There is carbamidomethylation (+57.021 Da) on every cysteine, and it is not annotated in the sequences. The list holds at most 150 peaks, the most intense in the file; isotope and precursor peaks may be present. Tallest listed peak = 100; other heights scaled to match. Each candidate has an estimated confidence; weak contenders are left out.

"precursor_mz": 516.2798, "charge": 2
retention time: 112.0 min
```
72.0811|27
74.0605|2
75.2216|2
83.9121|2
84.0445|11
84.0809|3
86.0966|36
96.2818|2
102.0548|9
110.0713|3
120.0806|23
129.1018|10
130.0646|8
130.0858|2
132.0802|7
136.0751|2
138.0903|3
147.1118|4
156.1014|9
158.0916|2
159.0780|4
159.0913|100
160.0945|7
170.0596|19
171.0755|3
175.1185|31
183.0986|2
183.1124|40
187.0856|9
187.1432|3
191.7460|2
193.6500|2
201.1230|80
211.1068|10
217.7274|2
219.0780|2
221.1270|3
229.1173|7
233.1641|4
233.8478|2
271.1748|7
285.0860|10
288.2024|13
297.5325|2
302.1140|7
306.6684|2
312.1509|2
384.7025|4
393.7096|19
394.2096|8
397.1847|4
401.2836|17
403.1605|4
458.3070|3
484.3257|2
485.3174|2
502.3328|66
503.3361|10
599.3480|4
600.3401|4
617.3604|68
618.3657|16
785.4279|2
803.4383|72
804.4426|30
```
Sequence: EVWDTLLR
How sure: confident
Modified residues: none
Monoisotopic mass: 1030.5447 Da
Error: +0.3 ppm
Backbone bonds with an ion: 6 of 7
Peak assignments:
175.1185  y1
288.2024  y2
401.2836  y3
502.3328  y4
617.3604  y5
803.4383  y6
229.1173  b2
158.0916  y1-NH3
271.1748  y2-NH3
484.3257  y4-H2O
599.3480  y5-H2O
785.4279  y6-H2O
393.7096  y6-NH3++
211.1068  b2-H2O
397.1847  b3-H2O
102.0548  a1
201.1230  a2
302.1140  int. WD
403.1605  int. WDT
72.0811  Imm-V
74.0605  Imm-T
84.0445  Imm-E-H2O
86.0966  Imm-L/I
159.0913  Imm-W
160.0945  Imm-W 13C
394.2096  y6-NH3++ 13C
503.3361  y4 13C
618.3657  y5 13C
804.4426  y6 13C

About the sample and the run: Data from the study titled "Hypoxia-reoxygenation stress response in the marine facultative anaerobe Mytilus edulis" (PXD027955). The sample is from Mytilus edulis. Recorded for this sample: material: digestive gland mitochondria; extract: phosphoprotein enrichment; treatment: hypoxia-reoxygenation (10 min anoxia, 15 min reoxygenation). Proteolysis: trypsin. For these measurements the instrument was Q Exactive.